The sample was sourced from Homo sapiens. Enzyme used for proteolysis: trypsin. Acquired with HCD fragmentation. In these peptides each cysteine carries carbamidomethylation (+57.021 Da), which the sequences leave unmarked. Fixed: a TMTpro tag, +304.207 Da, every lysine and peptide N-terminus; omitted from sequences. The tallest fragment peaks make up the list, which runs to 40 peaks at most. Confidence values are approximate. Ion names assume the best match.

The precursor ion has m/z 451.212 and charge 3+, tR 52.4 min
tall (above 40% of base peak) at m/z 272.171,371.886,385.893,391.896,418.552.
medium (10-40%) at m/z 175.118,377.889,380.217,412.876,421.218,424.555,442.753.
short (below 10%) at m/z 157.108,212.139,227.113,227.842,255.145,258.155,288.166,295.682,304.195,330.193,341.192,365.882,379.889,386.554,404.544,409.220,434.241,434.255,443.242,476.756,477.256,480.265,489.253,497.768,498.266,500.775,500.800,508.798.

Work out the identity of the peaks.
y1 175.118
y2 272.171
b1 434.255
b2^2+ 295.682
y1-H2O 157.108
y2-NH3 255.145
y3-H3PO4 341.192
b3-H3PO4^2+ 330.193
p-H3PO4^3+ 418.552

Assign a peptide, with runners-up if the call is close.
#1 ERS(ph)RS(ph)PR (near certain)

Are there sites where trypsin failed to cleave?
Yes; the enzyme missed 2, after R2 and R4.

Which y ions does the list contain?
y1 and y2.

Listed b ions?
b1 and b2.

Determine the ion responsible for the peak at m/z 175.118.
Peak m/z 175.118 -> y1: the last residue (R), charge 1+.